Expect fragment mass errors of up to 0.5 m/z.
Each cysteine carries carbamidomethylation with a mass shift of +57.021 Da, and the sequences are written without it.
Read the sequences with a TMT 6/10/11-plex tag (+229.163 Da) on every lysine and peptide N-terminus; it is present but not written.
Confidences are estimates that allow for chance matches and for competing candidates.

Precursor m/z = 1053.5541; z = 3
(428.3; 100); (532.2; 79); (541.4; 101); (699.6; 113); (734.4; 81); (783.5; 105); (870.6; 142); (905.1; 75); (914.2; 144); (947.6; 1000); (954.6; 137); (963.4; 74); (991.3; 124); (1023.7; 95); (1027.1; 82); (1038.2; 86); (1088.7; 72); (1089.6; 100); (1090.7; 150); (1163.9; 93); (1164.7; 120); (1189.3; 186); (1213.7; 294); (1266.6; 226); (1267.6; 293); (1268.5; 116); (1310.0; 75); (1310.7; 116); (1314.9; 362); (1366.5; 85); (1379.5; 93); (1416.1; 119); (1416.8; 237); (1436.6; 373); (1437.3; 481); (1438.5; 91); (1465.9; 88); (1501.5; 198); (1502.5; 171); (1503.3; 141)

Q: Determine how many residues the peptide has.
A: Its length is 24 residues.

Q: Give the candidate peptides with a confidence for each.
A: VVILESIGKCYGDSAQFVSDEDLR, probability 0.99

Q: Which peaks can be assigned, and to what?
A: 428.3 b_2, 532.2 y_4, 541.4 b_3, 699.6 b_9^2+, 734.4 y_6, 783.5 b_5, 870.6 b_6, 905.1 y_22-18^3+, 963.4 y_8-17, 1088.7 y_17^2+, 1163.9 b_17^2+, 1266.6 y_11, 1310.0 y_21^2+, 1366.5 y_22^2+, 1416.1 y_23^2+, 1436.6 b_22^2+

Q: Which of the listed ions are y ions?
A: y4, y6, y11, y17, y21, y22 and y23.

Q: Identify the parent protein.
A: Pentafunctional AROM polypeptide (ARO1, P08566), residues 373 to 396.